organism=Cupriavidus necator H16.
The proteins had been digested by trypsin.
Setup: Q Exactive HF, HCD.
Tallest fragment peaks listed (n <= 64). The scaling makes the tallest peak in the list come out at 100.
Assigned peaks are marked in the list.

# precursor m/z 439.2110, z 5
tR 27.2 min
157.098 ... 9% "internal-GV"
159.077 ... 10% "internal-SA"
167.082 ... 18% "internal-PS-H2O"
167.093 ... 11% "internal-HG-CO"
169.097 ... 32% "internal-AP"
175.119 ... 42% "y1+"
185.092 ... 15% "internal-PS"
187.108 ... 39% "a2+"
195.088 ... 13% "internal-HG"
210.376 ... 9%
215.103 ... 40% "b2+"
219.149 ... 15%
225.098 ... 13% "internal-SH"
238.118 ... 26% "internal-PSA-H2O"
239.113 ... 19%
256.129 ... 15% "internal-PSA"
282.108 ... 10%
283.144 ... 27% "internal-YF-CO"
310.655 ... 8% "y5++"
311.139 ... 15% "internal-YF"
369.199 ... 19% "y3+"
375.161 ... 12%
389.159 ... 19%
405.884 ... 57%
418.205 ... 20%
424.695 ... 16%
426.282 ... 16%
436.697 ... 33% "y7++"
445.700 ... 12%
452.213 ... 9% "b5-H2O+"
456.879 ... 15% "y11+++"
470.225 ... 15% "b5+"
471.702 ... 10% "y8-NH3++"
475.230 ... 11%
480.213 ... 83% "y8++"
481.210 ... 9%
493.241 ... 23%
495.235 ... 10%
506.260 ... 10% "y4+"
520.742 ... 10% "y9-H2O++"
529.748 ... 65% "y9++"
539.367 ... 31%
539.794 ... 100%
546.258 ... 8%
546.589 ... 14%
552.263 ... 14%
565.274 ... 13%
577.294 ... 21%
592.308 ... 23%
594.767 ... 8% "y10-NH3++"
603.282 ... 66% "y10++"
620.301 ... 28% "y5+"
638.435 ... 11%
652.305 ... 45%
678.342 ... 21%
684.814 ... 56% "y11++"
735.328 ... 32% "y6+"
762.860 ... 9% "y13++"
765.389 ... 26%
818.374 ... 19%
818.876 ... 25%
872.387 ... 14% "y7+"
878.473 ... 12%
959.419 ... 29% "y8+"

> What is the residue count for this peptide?
20 residues.

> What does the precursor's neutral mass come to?
That works out to 2191.019 Da: (m/z − 1.00728) × 5.

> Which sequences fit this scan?
VDPSAPTGVYFVSHDNHGHR
Reliability: 99%
Likely interfering peptide: RGLVIVTGATGSGK (3+), giving b4+ 426.28, b5+ 539.37, y7+ 577.29, b6+ 638.44, y8+ 678.34